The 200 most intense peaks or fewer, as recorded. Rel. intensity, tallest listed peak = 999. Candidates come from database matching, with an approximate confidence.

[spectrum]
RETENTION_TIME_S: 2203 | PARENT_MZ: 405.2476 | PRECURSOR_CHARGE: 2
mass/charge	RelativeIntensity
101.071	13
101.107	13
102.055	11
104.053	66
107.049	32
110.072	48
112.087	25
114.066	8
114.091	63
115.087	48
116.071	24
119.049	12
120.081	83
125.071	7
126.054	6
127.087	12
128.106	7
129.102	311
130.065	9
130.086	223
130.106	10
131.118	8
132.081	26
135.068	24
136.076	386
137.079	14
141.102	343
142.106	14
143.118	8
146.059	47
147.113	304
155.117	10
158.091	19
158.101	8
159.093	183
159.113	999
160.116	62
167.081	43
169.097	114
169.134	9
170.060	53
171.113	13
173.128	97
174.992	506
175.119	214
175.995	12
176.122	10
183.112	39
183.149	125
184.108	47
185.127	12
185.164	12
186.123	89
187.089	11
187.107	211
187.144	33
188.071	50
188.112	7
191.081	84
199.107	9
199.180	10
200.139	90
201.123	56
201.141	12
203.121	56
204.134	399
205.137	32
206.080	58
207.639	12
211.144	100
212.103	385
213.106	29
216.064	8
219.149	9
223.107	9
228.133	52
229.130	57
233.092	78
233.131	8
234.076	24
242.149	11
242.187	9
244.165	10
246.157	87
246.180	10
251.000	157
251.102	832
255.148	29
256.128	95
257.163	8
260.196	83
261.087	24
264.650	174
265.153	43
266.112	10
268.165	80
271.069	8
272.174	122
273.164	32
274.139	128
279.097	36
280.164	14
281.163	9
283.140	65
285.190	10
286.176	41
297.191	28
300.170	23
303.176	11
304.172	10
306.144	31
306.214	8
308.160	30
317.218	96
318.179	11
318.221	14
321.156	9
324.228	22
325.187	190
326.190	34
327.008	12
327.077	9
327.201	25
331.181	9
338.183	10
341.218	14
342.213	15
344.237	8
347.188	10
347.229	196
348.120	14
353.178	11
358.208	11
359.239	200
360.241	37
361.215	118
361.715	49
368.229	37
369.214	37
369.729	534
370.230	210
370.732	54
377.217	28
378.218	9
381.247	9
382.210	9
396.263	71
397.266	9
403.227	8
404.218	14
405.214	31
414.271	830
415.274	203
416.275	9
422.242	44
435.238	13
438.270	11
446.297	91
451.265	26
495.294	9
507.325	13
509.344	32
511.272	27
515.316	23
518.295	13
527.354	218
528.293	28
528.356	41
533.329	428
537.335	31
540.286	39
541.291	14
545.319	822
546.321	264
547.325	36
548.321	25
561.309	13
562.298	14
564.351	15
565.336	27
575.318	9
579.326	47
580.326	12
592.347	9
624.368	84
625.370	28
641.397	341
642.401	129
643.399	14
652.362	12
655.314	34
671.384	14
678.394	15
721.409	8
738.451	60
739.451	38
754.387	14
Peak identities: 414.271 [y4]; 369.729 [y7++]; 204.134 [y2]; 141.102 [a2]; 641.397 [y6]; 129.102 [y1-H2O]; 147.113 [y1]; 130.086 [y1-NH3]; 527.354 [y5]; 187.107 [y2-NH3]; 370.230 [y7++ M+1]; 415.274 [y4 M+1]; 325.187 [PNL internal]; 642.401 [y6 M+1]; 361.215 [y7-NH3++]; 169.097 [b2]; 317.218 [y3]; 186.123 [y2-H2O]; 624.368 [y6-NH3]; 268.165 [PLG internal]; 396.263 [y4-H2O]; 283.140 [b3]; 738.451 [y7]; 370.732 [y7++ M+2]; 361.715 [y7-NH3++ M+1]; 422.242 [PNLP internal]; 528.356 [y5 M+1]; 739.451 [y7 M+1]; 326.190 [PNL internal M+1]; 205.137 [y2 M+1]; 255.148 [a3]; 625.370 [y6-NH3 M+1]; 324.228 [LPL internal]; 318.221 [y3 M+1]; 142.106 [a2 M+1]; 643.399 [y6 M+2]; 101.107 [imm(K)]; 207.639 [y4++]; 438.270 [NLPL internal]; 266.112 [b3-NH3]; 130.106 [y1-H2O M+1]; 416.275 [y4 M+2]; 397.266 [y4-H2O M+1]; 381.247 [LPLG internal]; 592.347 [PNLPLG internal]; 188.112 [y2-NH3 M+1]
Likeliest peptide: APNLPLGK, 0.99
Calculated mass: 808.4807 Da | Mass error: -0.1 ppm | Backbone bonds with an ion: 7 of 7 | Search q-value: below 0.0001 | Protein: Eukaryotic translation initiation factor 3 subunit M (eIF3m, Q7JVI3) | Measured neutral mass: 808.481 Da | Residues whose order the peaks leave open: none

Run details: Biological source: Drosophila melanogaster. Digest: trypsin. Precursors were fragmented using HCD; instrument: Q Exactive.